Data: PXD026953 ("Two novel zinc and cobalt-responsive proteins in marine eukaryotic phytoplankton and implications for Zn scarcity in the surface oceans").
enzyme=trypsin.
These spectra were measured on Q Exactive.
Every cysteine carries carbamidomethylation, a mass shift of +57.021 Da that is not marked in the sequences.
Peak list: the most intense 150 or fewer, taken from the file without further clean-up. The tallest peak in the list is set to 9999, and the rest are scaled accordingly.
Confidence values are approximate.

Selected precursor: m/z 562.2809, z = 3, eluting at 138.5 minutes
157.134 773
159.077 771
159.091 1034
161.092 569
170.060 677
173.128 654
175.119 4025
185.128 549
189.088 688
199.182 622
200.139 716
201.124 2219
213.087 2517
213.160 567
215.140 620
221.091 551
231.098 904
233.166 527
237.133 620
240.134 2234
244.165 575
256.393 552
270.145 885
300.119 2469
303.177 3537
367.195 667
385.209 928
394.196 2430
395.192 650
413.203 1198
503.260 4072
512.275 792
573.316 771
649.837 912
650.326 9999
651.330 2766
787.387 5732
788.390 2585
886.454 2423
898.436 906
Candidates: {"EEKPDSIVHFAEQR": 0.99}
Chemical formula: C73H113N21O25; Calculated monoisotopic mass: 1683.8216 Da; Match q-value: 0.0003; Protein match: Sulfolipid biosynthesis protein (SQDB1, B8C7K5)
Annotated peaks:
173.128 SI-CO internal
175.119 y1
201.124 SI internal
213.087 PD internal
213.160 IV internal
231.098 a2
237.133 VH internal
300.119 PDS internal
303.177 y2
394.196 y6++
413.203 PDSI internal
503.260 y4
512.275 PDSIV internal
649.837 y11++
650.326 y5
651.330 y5 13C
787.387 y6
788.390 y6 13C
886.454 y7